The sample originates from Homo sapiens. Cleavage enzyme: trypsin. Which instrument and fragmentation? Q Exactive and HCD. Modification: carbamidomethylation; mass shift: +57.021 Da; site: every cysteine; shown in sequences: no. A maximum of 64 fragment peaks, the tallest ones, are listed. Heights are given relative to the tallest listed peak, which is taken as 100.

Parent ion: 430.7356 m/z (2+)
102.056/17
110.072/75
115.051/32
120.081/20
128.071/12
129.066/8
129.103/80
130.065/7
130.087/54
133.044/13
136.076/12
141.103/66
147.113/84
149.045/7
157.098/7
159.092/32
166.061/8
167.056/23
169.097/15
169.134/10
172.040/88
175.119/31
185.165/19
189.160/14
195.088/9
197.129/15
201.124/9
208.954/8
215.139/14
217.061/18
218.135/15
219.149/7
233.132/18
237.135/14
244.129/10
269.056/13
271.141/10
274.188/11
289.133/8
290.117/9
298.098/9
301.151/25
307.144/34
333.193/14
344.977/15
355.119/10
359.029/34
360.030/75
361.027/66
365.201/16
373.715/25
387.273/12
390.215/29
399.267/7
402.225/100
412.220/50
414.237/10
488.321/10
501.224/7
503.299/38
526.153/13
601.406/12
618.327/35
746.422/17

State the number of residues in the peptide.
The peptide is 8 residues long.

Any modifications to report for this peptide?
Yes. Modification entry: a diglycine remnant of ubiquitin on K5.

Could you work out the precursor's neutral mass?
Neutral mass: 859.457 Da; formula: (m/z − 1.00728) × 2.

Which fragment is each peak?
147.113 [y1]; 503.299 [y4]; 618.327 [y5]; 746.422 [y6]; 373.715 [y6^2]; 402.225 [y7^2]; 115.051 [b2]; 129.103 [y1-H2O]; 130.087 [y1-NH3]; 244.129 [y3-NH3]; 301.151 [y5-NH3^2]; 365.201 [y6-NH3^2]

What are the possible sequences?
GGKDK[GG]GGK 98%

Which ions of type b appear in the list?
b2.

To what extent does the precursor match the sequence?
Expected m/z 430.7329; deviation +6.3 ppm.